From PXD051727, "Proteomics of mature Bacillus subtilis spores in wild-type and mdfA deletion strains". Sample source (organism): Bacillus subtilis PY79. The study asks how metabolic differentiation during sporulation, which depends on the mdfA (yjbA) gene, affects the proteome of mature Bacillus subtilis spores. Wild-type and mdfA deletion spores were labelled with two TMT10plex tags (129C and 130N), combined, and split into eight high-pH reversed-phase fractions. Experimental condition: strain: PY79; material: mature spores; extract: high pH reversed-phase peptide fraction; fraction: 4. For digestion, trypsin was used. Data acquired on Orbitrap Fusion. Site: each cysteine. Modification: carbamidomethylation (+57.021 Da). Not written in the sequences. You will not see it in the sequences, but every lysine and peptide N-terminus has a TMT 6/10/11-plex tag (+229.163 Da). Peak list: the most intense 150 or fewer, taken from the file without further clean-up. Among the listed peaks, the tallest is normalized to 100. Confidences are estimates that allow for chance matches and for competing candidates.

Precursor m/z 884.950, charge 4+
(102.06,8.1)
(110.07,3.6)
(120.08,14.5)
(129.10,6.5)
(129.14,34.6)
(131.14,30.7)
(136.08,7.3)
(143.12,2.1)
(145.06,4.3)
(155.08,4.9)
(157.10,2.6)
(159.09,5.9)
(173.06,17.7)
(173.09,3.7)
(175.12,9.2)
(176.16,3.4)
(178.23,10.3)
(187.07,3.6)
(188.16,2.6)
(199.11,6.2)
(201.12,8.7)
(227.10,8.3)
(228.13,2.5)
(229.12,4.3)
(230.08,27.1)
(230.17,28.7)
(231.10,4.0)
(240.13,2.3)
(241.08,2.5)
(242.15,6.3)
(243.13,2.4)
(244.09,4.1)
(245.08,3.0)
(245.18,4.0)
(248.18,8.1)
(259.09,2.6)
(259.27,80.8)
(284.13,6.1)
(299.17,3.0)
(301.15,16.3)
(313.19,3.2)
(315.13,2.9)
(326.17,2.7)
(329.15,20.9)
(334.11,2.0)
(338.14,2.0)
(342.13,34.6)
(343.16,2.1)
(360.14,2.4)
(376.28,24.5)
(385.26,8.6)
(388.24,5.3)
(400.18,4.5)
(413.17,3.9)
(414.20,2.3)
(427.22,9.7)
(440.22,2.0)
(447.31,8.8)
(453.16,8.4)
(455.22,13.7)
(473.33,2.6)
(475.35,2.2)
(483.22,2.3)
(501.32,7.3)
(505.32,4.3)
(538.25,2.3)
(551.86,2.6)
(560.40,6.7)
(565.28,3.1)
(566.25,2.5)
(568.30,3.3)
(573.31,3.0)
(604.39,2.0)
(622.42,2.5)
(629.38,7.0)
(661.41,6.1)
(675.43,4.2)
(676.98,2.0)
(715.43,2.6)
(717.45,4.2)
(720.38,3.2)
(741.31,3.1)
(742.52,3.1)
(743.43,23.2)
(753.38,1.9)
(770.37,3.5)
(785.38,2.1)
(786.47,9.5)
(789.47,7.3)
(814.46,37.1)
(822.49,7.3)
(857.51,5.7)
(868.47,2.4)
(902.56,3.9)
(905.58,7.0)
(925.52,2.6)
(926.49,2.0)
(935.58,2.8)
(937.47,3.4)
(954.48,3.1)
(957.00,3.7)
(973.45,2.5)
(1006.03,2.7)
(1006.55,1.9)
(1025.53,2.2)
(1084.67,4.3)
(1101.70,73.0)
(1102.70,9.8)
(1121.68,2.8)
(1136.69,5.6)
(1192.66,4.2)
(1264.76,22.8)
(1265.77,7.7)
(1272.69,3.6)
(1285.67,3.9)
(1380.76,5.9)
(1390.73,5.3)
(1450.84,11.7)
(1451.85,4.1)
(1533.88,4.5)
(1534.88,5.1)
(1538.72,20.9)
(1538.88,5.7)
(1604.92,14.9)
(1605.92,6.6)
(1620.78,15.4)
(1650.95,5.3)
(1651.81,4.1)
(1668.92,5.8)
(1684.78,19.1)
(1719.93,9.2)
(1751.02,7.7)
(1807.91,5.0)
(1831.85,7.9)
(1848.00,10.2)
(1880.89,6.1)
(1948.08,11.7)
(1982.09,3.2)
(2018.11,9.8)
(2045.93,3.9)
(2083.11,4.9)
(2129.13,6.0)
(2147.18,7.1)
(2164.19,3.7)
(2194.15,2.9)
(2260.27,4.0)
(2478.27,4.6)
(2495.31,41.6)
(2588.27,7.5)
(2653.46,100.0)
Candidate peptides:
#1 KAFEEEM[Oxidation]DDDFNTANAISVLFDLAK (confidence 90%)
PTMs: oxidation on M7; Bonds covered: 13 of 24; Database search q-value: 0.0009; From protein: Cysteine--tRNA ligase (cysS, Q06752); Protein positions: 352-376; Protein's organism: Bacillus subtilis; Order taken from the database: K1-E6, M7-D8, T13-I17, S18-V19
Assigned peaks: reporter (129.14), reporter (131.14), cleaved tag (230.17), y1 (376.28), b10 (1684.78), b10-CH4SO (1620.78), Imm-F (120.08), y2 (447.31), Imm-E (102.06), b11 (1831.85), y5 (822.49), y3 (560.40), b8-CH4SO (1390.73), y17 (2083.11), b6 (1192.66), y4 (675.43), y6 (935.58), y8 (1121.68), b12²⁺ (973.45), b9²⁺ (785.38)